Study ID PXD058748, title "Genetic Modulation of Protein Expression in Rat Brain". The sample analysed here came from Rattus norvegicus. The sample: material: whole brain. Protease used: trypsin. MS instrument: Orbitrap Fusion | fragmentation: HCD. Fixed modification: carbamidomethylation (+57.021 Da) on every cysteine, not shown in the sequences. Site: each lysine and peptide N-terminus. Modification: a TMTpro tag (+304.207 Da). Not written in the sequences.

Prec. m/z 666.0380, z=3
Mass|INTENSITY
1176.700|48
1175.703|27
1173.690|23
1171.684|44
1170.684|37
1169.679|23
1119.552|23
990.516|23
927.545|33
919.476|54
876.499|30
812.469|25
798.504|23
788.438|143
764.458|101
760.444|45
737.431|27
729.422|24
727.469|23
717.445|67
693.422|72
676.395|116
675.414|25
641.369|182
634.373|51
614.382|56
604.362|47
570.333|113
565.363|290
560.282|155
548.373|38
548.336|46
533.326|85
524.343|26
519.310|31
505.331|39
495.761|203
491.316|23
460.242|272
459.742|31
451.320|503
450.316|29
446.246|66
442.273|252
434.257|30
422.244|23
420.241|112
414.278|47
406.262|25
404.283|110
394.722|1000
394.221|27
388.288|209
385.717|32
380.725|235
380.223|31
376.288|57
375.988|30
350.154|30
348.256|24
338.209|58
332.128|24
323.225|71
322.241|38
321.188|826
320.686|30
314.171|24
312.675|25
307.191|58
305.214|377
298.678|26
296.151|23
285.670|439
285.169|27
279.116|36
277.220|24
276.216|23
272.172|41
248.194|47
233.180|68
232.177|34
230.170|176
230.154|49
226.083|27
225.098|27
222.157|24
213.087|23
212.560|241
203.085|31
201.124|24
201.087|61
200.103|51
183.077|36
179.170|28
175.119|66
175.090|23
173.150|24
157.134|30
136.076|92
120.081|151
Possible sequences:
1) HQAFMAELAQNK 99%
Modifications: only the fixed ones
Theoretical neutral mass: 1995.0857 Da
Share of listed intensity explained: 64%
Backbone bonds with an ion: 11 of 11
Neutral mass: 1995.092 Da
Order not shown by the fragments: none
Explained peaks:
- 120.081: imm. F
- 175.090: internal-MA-CO
- 183.077: internal-AE-H2O
- 200.103: internal-QA
- 201.087: internal-AE
- 203.085: internal-MA
- 279.116: internal-FM
- 285.670: b2++
- 305.214: whole tag
- 312.675: b3-NH3++
- 314.171: internal-AEL
- 321.188: b3++
- 332.128: internal-MAE
- 350.154: internal-AFM
- 385.717: b4-H2O++
- 394.722: b4++
- 414.278: a1+
- 442.273: b1+
- 451.320: y1+
- 460.242: b5++
- 495.761: b6++
- 548.336: y2-NH3+
- 560.282: b7++
- 565.363: y2+
- 570.333: b2+
- 641.369: b3+
- 675.414: y3-H2O+
- 676.395: y3-NH3+
- 693.422: y3+
- 760.444: a4+
- 764.458: y4+
- 788.438: b4+
- 919.476: b5+
- 990.516: b6+
- 1119.552: b7+